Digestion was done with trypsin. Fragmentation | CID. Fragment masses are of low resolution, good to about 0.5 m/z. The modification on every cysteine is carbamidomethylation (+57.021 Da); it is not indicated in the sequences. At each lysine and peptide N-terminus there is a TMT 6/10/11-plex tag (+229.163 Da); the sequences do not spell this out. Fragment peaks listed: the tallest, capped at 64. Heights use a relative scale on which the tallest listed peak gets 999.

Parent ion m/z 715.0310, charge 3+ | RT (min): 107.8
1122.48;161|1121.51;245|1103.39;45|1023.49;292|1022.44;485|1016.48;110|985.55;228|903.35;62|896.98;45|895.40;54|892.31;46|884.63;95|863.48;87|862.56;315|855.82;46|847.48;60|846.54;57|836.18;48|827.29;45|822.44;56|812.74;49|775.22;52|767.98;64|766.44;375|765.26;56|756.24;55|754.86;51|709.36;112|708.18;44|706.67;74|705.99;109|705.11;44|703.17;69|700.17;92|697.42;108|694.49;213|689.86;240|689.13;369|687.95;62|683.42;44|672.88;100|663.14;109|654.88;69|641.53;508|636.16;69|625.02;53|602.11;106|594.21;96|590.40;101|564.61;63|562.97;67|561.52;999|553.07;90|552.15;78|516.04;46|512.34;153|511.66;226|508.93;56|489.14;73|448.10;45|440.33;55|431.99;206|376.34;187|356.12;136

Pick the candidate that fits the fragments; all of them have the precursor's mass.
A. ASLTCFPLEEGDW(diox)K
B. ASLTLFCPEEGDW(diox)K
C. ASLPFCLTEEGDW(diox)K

B. Compare the matched b and y ions: 8 for A, 13 for B and 9 for C.

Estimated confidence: 0.90
Peak assignments:
m/z 376.34: y1
m/z 431.99: b6^2+
m/z 511.66: b7^2+
m/z 561.52: y7^2+
m/z 594.21: y2
m/z 625.02: b9^2+
m/z 641.53: y8^2+
m/z 689.13: b10^2+
m/z 697.42: b5-H2O
m/z 705.99: y9-H2O^2+
m/z 709.36: y3
m/z 766.44: y4
m/z 862.56: b6
m/z 863.48: b6 iso1
m/z 884.63: b13^2+
m/z 895.40: y5
m/z 1022.44: b7
m/z 1023.49: b7 iso1
m/z 1121.51: y7
m/z 1122.48: y7 iso1